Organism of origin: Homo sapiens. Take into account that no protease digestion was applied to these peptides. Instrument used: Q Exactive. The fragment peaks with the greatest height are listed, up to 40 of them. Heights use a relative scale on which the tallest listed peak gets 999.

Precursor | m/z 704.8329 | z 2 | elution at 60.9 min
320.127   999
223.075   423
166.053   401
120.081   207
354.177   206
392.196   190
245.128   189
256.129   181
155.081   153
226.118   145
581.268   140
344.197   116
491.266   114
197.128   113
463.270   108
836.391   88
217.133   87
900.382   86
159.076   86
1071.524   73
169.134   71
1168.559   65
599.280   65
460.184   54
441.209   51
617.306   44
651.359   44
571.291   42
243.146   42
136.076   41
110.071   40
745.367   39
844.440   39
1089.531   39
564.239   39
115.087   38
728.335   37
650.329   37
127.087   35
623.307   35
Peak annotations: 166.053 is y1; 223.075 is y2; 320.127 is y3; 197.128 is b2; 344.197 is b3; 491.266 is b4; 844.440 is b7; 1089.531 is b10; 159.076 is y2-CH4SO; 256.129 is y3-CH4SO; 460.184 is y5-H2O; 900.382 is y9-H2O; 1071.524 is b10-H2O; 169.134 is a2; 463.270 is a4; 127.087 is int. PG-CO; 155.081 is int. PG; 217.133 is int. PF-CO; 226.118 is int. PQ; 245.128 is int. PF; 354.177 is int. PQQ; 392.196 is int. PFF; 441.209 is int. PQQS; 599.280 is int. PQQSGT; 617.306 is int. PFFPQ; 745.367 is int. PFFPQQ; 120.081 is imm. F
Ranked matches: {"VPFFPQQSGTPGM(ox)": 0.99}
Theoretical neutral mass: 1407.6493 Da; Mass error: +1.4 ppm; Explained intensity: 86%; Protein match: Ameloblastin (AMBN, Q9NP70); Residues: 27-39; Species: Homo sapiens; Observed mass: 1407.651 Da